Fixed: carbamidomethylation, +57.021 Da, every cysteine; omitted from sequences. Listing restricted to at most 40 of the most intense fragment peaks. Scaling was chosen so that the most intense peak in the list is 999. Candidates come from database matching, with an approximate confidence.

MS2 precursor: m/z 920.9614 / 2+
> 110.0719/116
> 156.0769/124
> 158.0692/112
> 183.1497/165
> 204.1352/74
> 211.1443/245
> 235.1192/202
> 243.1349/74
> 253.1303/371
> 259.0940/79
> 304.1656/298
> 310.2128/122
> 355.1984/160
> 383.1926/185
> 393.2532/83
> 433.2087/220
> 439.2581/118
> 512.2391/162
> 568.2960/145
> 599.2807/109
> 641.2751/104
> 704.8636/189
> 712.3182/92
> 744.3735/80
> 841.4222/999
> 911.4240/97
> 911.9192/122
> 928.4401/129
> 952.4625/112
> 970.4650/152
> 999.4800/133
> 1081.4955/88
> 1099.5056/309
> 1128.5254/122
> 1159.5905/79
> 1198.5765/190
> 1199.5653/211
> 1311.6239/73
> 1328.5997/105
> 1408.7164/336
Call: LW[+3.9949]EPLVEEPPADQWK (90%)
PTMs: oxidation to kynurenine on W2; Theoretical neutral mass: 1839.9043 Da; Matched intensity: 56%; Backbone bonds with an ion: 7 of 14; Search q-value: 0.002; From protein: NADH dehydrogenase [ubiquinone] 1 alpha subcomplex subunit 5 (NDUFA5, Q16718); Protein positions: 99-113; Organism: Homo sapiens; Observed mass: 1839.908 Da
Fragment matches: 744.3735 (y6), 841.4222 (y7), 970.4650 (y8), 1099.5056 (y9), 1198.5765 (y10), 1408.7164 (y12), 704.8636 (y12++), 304.1656 (b2), 433.2087 (b3), 952.4625 (y8-H2O), 1081.4955 (y9-H2O), 183.1497 (int PL-CO), 211.1443 (int PL), 259.0940 (int EE), 310.2128 (int PLV), 439.2581 (int EPLV), 568.2960 (int PLVEE)

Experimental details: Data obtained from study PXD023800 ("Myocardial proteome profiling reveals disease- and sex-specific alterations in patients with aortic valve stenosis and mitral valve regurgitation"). The sample was obtained from Homo sapiens. Experimental condition: run type: pooled QC; method: Q Exactive HF-X, label-free data-dependent acquisition, unfractionated. Digest: trypsin. The technique used to fragment the peptides was HCD.